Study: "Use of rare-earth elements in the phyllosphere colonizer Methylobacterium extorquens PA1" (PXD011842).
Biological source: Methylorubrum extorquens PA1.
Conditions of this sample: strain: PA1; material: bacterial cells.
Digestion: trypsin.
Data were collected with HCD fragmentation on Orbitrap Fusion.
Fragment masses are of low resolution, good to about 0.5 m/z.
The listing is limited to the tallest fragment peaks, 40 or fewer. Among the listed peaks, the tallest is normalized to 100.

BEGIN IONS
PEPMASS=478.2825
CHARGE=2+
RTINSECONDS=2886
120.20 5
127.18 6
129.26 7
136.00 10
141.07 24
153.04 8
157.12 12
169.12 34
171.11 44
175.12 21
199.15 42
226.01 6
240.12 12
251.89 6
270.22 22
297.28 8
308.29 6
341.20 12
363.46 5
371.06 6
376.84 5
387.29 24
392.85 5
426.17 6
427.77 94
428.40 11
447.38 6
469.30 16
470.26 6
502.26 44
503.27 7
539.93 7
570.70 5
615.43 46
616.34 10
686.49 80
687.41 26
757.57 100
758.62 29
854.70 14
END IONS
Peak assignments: y1 +R 175.12, y3 +VI 387.29, y4 +D 502.26, y4++ 251.89, y5 +L 615.43, y5++ 308.29, y6 +A 686.49, y7 +A 757.57, y8 +P 854.70, y8++ 427.77, b2 +TP 199.15, b3 +A 270.22, b4 +A 341.20, y1-H2O 157.12, a2 171.11, precursor-H2O++ 469.30, y4 M+1 503.27, y5 M+1 616.34, y6 M+1 687.41, y7 M+1 758.62
Candidate sequences: {"TPAALDVIR": "near certain"}
Chemical formula: C42H74N12O13; Error: +0.6 ppm; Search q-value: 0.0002